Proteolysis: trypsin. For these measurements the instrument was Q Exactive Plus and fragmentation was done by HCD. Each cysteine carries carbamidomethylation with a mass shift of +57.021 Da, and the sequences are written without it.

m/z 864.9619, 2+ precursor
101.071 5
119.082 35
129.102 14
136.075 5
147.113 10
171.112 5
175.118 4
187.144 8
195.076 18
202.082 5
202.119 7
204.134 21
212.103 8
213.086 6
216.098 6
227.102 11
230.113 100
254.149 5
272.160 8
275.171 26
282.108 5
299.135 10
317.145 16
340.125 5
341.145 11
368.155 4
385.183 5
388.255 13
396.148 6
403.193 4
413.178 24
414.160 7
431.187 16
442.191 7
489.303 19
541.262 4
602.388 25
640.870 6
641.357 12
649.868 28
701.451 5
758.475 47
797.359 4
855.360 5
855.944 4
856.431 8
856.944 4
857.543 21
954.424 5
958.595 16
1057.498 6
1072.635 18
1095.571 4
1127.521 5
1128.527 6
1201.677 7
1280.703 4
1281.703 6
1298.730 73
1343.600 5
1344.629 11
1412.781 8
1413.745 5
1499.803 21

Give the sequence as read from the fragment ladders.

With m/z 864.9619 and charge 2+, the precursor has a neutral mass of 1727.909 Da.

The y-ion series, read from the C-terminus, with a start of 19.018 (water plus a proton):
y1 147.113: +128.095 = K
y2 204.134: +57.021 = G
y3 275.171: +71.037 = A
y4 388.255: +113.084 = L/I
y5 489.303: +101.048 = T
y6 602.388: +113.085 = L/I
y7 701.451: +99.063 = V
y8 758.475: +57.024 = G
y9 857.543: +99.068 = V
y10 958.595: +101.052 = T
y11 1072.635: +114.040 = N
y12 1201.677: +129.042 = E
y13 1298.730: +97.053 = P
y14 1412.781: +114.051 = N
y15 1499.803: +87.022 = S
Remainder from the last y ion to MH+: 229.11 = a gap, perhaps Q + T

The b ladder begins at 1.007 (a proton) and is read from the N-terminus:
b2 230.113: +229.106 = a gap, perhaps Q + T
b3 317.145: +87.032 = S
b4 431.187: +114.042 = N
b ion 1127.521: +696.334 = a stretch of undetermined residues

The steps fix [229.106]SNPENTVGVLTLAGK, where a mass stands for residues that they leave open. L is written for L/I.

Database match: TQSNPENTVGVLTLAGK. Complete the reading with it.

TQ weighs 229.106, for the gap of 229.106.
The whole peptide comes to 1727.905 Da, against 1727.909 measured.

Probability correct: 0.99
Matched peaks: y1 +K (147.113), y2 +G (204.134), y3 +A (275.171), y4 +L (388.255), y5 +T (489.303), y6 +L (602.388), y7 +V (701.451), y8 +G (758.475), y9 +V (857.543), y10 +T (958.595), y11 +N (1072.635), y12 +E (1201.677), y13 +P (1298.730), y13++ (649.868), y14 +N (1412.781), y15 +S (1499.803), b2 +TQ (230.113), b3 +S (317.145), b4 +N (431.187), b11 (1127.521), y1-H2O (129.102), y13-NH3 (1281.703), y13-NH3++ (641.357), b2-H2O (212.103), b2-NH3 (213.086), b3-H2O (299.135), b4-H2O (413.178), b4-NH3 (414.160), b9-NH3 (954.424), a2 (202.119), a4 (403.193), int(SN) (202.082), int(QS) (216.098), int(PE) (227.102), int(NPE) (341.145), int(PENT) (442.191), int(PENTV) (541.262), imm. Q (101.071), b11 isotope (1128.527)